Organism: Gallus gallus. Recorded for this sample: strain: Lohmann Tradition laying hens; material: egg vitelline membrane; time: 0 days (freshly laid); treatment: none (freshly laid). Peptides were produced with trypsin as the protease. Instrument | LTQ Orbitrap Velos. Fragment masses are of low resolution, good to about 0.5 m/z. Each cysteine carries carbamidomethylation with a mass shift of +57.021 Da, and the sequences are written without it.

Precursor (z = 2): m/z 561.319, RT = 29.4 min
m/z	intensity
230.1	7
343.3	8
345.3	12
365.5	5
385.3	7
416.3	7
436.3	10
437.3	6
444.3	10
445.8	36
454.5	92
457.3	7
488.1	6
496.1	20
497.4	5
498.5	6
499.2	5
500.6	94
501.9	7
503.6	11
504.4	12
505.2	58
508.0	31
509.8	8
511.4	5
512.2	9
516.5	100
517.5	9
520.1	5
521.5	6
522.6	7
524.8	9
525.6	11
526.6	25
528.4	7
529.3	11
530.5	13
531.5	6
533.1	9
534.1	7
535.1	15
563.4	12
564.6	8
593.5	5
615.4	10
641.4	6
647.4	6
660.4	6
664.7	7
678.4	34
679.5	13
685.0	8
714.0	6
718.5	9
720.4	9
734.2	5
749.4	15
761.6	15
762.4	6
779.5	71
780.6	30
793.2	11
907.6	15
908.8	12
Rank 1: ITKTDFAGLR (99%)
Modifications: none
Calculated monoisotopic mass: 1120.6241 Da
Intensity explained: 35%
Cleavages seen: 6 of 9
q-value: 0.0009
Stretches of unproven order: F6-A7, G8-R10
Fragment assignments: b3 (343.3); y3 (345.3); b4 (444.3); y8++ (454.5); y9++ (505.2); y5 (563.4); y6-H2O (660.4); y6 (678.4); y6 13C (679.5); y7 (779.5); y7 13C (780.6); y8 (907.6)